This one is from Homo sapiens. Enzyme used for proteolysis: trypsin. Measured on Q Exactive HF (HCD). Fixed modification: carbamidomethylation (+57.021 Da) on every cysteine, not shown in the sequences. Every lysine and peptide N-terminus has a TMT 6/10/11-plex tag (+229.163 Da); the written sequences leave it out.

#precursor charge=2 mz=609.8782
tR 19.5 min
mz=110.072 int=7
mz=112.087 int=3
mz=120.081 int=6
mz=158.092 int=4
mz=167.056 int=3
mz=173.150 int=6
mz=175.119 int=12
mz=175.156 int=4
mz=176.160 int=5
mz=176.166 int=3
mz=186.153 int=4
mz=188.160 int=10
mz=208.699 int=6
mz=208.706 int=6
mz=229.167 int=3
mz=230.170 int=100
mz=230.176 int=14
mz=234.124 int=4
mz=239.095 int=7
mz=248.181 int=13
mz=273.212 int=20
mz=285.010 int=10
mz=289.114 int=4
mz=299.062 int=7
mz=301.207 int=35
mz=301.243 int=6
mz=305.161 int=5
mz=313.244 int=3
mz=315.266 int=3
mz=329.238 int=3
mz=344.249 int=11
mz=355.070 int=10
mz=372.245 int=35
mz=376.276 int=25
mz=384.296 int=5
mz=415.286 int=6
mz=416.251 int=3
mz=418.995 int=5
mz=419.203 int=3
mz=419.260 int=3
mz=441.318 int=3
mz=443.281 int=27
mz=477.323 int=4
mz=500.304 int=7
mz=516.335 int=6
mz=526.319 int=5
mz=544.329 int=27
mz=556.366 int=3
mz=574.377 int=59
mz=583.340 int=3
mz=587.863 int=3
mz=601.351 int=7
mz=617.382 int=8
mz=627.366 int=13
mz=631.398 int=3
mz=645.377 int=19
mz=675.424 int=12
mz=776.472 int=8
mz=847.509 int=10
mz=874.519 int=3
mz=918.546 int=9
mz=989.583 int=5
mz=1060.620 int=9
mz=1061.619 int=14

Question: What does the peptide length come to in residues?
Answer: Peptide length = 8 residues.

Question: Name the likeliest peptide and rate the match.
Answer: AAATTPTK
Match probability: 99%
Other candidates: nothing close

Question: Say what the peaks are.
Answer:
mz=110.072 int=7 ?
mz=112.087 int=3 ?
mz=120.081 int=6 ?
mz=158.092 int=4 ?
mz=167.056 int=3 ?
mz=173.150 int=6 ?
mz=175.119 int=12 ?
mz=175.156 int=4 ?
mz=176.160 int=5 ?
mz=176.166 int=3 ?
mz=186.153 int=4 ?
mz=188.160 int=10 ?
mz=208.699 int=6 ?
mz=208.706 int=6 ?
mz=229.167 int=3 ?
mz=230.170 int=100 tag ion
mz=230.176 int=14 ?
mz=234.124 int=4 ?
mz=239.095 int=7 ?
mz=248.181 int=13 ?
mz=273.212 int=20 a1
mz=285.010 int=10 ?
mz=289.114 int=4 ?
mz=299.062 int=7 ?
mz=301.207 int=35 b1
mz=301.243 int=6 ?
mz=305.161 int=5 ?
mz=313.244 int=3 ?
mz=315.266 int=3 ?
mz=329.238 int=3 ?
mz=344.249 int=11 a2
mz=355.070 int=10 ?
mz=372.245 int=35 b2
mz=376.276 int=25 y1
mz=384.296 int=5 ?
mz=415.286 int=6 a3
mz=416.251 int=3 ?
mz=418.995 int=5 ?
mz=419.203 int=3 ?
mz=419.260 int=3 ?
mz=441.318 int=3 ?
mz=443.281 int=27 b3
mz=477.323 int=4 y2
mz=500.304 int=7 ?
mz=516.335 int=6 a4
mz=526.319 int=5 b4-H2O
mz=544.329 int=27 b4
mz=556.366 int=3 y3-H2O
mz=574.377 int=59 y3
mz=583.340 int=3 ?
mz=587.863 int=3 ?
mz=601.351 int=7 ?
mz=617.382 int=8 a5
mz=627.366 int=13 b5-H2O
mz=631.398 int=3 ?
mz=645.377 int=19 b5
mz=675.424 int=12 y4
mz=776.472 int=8 y5
mz=847.509 int=10 y6
mz=874.519 int=3 ?
mz=918.546 int=9 y7
mz=989.583 int=5 ?
mz=1060.620 int=9 ?
mz=1061.619 int=14 ?

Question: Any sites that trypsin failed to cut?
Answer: It has none.